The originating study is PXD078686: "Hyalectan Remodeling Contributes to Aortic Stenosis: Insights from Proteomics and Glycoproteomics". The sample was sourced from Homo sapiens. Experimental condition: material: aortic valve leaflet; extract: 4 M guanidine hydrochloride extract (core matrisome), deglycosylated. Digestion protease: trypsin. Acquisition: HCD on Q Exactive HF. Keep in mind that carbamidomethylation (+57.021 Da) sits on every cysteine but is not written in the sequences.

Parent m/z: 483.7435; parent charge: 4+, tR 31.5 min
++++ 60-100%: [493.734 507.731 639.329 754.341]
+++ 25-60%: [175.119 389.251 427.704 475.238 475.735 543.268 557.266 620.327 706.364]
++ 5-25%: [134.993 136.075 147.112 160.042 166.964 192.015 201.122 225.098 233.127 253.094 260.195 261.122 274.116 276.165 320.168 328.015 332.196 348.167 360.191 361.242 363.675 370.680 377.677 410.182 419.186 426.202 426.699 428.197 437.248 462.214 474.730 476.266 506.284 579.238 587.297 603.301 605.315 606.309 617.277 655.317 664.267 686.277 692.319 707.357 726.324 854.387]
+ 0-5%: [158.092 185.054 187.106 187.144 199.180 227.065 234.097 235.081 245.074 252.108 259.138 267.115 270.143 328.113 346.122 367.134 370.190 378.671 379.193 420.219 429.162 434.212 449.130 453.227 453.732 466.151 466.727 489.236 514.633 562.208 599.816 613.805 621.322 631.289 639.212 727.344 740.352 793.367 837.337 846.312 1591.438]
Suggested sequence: NMRSQHPYVLTEDTLK (0.90)
Molecular formula: C83H134N24O27S
Calculated monoisotopic mass: 1930.9571 Da
Bond coverage: 11 of 15
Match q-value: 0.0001
Protein's organism: Homo sapiens
Matched peaks: {"imm(Y)": 136.075, "y1": 147.112, "y2": 260.195, "internal TED-H2O": 328.113, "internal TED": 346.122, "internal PYV": 360.191, "y3": 361.242, "b6²⁺": 377.677, "b7²⁺": 426.202, "y4": 476.266, "b8²⁺": 507.731, "b9²⁺": 557.266, "y5-H2O": 587.297, "y5": 605.315, "b10²⁺": 613.805, "b5": 617.277, "b11-H2O²⁺": 655.317, "y6": 706.364, "b6": 754.341}